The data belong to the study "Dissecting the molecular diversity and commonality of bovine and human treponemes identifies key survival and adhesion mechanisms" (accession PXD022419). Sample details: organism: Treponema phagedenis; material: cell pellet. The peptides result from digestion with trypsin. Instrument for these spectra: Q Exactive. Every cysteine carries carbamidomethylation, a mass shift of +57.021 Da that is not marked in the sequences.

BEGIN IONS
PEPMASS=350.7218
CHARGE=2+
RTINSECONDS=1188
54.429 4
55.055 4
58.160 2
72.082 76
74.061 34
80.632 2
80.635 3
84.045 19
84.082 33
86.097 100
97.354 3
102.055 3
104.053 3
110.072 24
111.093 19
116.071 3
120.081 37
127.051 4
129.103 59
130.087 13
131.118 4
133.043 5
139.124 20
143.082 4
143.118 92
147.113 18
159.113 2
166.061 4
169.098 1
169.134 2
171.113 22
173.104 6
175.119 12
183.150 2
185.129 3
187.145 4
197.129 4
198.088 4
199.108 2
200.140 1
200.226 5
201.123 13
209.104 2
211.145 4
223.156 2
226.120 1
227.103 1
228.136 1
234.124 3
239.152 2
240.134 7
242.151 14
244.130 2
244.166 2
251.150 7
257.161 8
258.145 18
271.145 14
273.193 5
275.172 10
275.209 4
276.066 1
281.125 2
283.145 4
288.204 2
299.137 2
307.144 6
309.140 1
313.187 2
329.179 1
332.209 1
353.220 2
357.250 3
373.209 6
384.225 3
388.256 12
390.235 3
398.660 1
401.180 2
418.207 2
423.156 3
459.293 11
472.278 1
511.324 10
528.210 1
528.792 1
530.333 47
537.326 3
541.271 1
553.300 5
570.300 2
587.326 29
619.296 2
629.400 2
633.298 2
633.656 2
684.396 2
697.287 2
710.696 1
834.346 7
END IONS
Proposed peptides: {"AVAALQK": "98%"}
PTMs: none
Molecular formula: C31H57N9O9
Calculated mass: 699.4279 Da
Matched intensity: 58%
Cleavages seen: 6 of 6
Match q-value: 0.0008
Order taken from the database: none
Labelled peaks: {"86.097": "imm(L/I)", "143.118": "a2", "72.082": "imm(V)", "129.103": "y1-H2O", "530.333": "y5", "84.082": "imm(K-NH3)", "171.113": "b2", "84.045": "imm(Q-NH3)", "147.113": "y1", "258.145": "y2-NH3", "242.151": "b3", "130.087": "y1-NH3", "388.256": "y3", "459.293": "y4", "275.172": "y2", "257.161": "y2-H2O", "143.082": "int. AA", "384.225": "int. AALQ", "185.129": "int. AL", "629.400": "y6", "313.187": "b4"}